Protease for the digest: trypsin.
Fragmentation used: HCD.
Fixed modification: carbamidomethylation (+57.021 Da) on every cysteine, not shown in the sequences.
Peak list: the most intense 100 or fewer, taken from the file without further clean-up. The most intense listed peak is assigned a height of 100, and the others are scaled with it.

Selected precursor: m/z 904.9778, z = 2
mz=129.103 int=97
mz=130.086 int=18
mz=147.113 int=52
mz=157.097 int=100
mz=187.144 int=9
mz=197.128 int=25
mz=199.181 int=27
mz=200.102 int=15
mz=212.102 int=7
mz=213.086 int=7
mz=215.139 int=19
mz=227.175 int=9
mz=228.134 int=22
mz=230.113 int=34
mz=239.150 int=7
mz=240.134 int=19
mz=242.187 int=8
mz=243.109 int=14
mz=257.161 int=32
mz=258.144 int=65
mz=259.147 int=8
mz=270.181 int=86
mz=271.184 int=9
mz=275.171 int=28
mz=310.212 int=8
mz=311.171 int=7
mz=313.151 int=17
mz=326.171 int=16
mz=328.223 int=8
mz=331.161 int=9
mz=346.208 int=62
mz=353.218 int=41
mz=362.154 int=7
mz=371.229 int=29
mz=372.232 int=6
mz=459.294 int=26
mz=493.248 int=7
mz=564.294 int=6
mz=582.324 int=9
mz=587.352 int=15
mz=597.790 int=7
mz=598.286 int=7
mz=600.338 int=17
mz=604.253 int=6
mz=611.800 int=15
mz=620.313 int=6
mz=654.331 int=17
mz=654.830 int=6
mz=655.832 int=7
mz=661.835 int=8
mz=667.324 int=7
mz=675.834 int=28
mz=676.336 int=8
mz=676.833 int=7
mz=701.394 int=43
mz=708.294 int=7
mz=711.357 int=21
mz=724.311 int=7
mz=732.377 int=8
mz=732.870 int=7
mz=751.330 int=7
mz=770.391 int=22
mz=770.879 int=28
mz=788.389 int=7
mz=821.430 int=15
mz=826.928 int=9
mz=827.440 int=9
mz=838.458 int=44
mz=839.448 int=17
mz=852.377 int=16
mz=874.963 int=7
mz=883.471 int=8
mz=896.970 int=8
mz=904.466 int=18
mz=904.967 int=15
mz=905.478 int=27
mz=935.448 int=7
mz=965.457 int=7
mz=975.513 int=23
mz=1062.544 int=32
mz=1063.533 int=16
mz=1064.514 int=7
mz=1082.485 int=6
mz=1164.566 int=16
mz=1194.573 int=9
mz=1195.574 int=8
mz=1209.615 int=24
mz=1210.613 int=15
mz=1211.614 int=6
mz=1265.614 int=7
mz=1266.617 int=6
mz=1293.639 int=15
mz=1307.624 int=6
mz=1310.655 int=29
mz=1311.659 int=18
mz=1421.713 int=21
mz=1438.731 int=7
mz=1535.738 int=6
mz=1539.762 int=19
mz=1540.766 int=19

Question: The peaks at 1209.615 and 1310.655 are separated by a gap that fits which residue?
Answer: Here the gap is 101.040, a match for threonine (T) with its residue mass of 101.048.

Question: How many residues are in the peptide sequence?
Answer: Residue count: 15.

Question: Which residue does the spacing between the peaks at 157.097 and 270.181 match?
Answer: Observed 113.084, residue mass 113.084, matched to leucine or isoleucine (L/I).

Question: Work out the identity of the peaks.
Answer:
- a1, 129.103
- y1-17, 130.086
- y1, 147.113
- b1, 157.097
- int. IT-28, 187.144
- int. IT-18, 197.128
- int. AQ, 200.102
- int. TQ-18, 212.102
- int. IT, 215.139
- int. TQ, 230.113
- a2, 242.187
- int. NQ, 243.109
- y2-18, 257.161
- y2-17, 258.144
- y2-17+i, 259.147
- b2, 270.181
- b2+i, 271.184
- y2, 275.171
- int. TQT-18, 313.151
- int. TQT, 331.161
- y3, 346.208
- b3-18, 353.218
- b3, 371.229
- b3+i, 372.232
- y4, 459.294
- b5-18, 582.324
- y5, 587.352
- b5, 600.338
- b10^2, 611.800
- y11^2, 655.832
- b11-17^2, 667.324
- b11^2, 675.834
- b11^2+i, 676.336
- b11^2+2i, 676.833
- y6, 701.394
- y12-17^2, 711.357
- b12^2, 732.377
- y13^2, 770.391
- y7-17, 821.430
- y14^2, 826.928
- y7, 838.458
- y8, 975.513
- y9, 1062.544
- y10, 1209.615
- y10+i, 1210.613
- y10+2i, 1211.614
- y11-17, 1293.639
- y11, 1310.655
- y11+i, 1311.659
- y12, 1438.731
- y13, 1539.762
- y13+i, 1540.766

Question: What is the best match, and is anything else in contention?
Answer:
  (+43.01)-LITQTFSHHNQLAQK: firm

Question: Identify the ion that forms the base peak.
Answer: The annotation at m/z 157.097 is b1, which stands for the first residue (L), charge 1+.

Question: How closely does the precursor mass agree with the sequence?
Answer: Using the theoretical m/z of 904.9737, one obtains an error of +4.5 ppm.

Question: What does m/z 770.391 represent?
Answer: m/z 770.391: y13^2, the last 13 residues (TQTFSHHNQLAQK), charge 2+.

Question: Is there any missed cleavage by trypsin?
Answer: It has none.